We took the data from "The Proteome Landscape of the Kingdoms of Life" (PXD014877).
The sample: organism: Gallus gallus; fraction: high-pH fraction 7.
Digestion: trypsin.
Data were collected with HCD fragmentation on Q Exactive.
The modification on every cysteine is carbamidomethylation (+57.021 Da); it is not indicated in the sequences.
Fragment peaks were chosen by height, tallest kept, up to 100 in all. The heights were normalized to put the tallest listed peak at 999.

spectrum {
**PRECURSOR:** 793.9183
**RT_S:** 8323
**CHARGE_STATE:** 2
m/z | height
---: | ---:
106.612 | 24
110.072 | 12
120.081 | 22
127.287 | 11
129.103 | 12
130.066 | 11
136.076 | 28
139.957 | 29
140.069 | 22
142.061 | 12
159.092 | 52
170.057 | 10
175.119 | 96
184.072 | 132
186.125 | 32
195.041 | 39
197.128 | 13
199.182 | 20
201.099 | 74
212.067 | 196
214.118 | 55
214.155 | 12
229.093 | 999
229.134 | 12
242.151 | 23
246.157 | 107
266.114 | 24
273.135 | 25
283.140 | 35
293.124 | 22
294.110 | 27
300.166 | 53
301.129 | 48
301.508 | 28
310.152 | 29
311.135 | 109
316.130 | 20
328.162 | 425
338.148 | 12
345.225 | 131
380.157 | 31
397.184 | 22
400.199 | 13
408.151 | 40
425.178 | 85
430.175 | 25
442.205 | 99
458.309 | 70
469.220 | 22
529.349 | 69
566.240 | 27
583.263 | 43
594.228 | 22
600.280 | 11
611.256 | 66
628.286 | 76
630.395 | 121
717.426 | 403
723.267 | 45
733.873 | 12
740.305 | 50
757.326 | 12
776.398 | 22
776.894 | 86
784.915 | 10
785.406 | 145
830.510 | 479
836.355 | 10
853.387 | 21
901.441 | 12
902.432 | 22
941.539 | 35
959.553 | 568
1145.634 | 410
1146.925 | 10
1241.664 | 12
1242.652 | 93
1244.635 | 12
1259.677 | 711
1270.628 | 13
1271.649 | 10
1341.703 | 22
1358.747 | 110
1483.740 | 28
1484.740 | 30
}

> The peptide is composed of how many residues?
The peptide is 14 residues long.

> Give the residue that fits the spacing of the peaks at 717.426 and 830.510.
Measured gap 113.084 versus residue mass 113.084: a match to leucine or isoleucine (L/I).

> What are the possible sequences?
NNVNWELSTAIVAR, 99%

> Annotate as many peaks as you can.
m/z 159.092: immonium W
m/z 175.119: y1
m/z 186.125: NV-CO internal
m/z 201.099: a2
m/z 212.067: b2-NH3
m/z 214.118: NV internal
m/z 229.093: b2
m/z 246.157: y2
m/z 273.135: NW-CO internal
m/z 300.166: a3
m/z 301.129: NW internal
m/z 310.152: b3-H2O
m/z 311.135: b3-NH3
m/z 316.130: WE internal
m/z 328.162: b3
m/z 345.225: y3
m/z 400.199: VNW internal
m/z 425.178: b4-NH3
m/z 430.175: NWE internal
m/z 442.205: b4
m/z 458.309: y4
m/z 529.349: y5
m/z 611.256: b5-NH3
m/z 628.286: b5
m/z 630.395: y6
m/z 717.426: y7
m/z 740.305: b6-NH3
m/z 757.326: b6
m/z 784.915: prec-H2O++
m/z 785.406: prec-NH3++
m/z 830.510: y8
m/z 853.387: b7-NH3
m/z 941.539: y9-H2O
m/z 959.553: y9
m/z 1145.634: y10
m/z 1241.664: y11-H2O
m/z 1242.652: y11-NH3
m/z 1259.677: y11
m/z 1358.747: y12

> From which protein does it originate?
Large ribosomal subunit protein bL9m (LOC121107538, A0A8V1AGX4, Gallus gallus), residues 154 to 167.

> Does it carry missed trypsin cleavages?
Count: 0.

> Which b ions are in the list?
b2, b3, b4, b5 and b6.